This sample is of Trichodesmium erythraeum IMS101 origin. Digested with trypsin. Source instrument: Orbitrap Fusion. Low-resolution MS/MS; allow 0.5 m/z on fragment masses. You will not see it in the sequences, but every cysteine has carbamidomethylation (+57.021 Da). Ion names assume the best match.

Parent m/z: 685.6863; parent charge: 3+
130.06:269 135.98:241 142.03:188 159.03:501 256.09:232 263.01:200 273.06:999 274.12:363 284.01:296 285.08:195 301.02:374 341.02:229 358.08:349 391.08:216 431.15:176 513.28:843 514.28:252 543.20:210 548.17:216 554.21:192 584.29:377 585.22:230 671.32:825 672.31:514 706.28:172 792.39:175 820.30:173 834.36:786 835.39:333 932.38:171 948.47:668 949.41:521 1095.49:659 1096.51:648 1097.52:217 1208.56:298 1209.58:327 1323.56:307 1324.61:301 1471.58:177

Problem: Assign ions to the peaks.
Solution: 130.06 -> y1-NH3, 135.98 -> Y immonium, 159.03 -> W immonium, 273.06 -> a2, 284.01 -> b2-NH3, 301.02 -> b2, 341.02 -> b3-NH3, 358.08 -> b3, 513.28 -> y4, 514.28 -> y4 isotope, 548.17 -> y9^2+, 554.21 -> b9^2+, 584.29 -> y5, 671.32 -> y6, 820.30 -> b14^2+, 834.36 -> y7, 835.39 -> y7 isotope, 932.38 -> a8, 948.47 -> y8, 1095.49 -> y9, 1208.56 -> y10, 1323.56 -> y11, 1324.61 -> y11 isotope, 1471.58 -> b12

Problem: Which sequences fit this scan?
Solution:
* NWGVQFDLFNYSAPLRK (confidence 99%)

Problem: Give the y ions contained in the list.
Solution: y4, y5, y6, y7, y8, y9, y10 and y11.

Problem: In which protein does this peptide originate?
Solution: Phycobiliprotein ApcE (Tery_2210, Q112Y5), residues 421 to 437; number of other genes with the same peptide: 1.

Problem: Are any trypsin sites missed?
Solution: The enzyme failed to cut after R16, giving a count of 1.

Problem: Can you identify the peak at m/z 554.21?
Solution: m/z 554.21, ion b9^2+, the first 9 residues (NWGVQFDLF), charge 2+.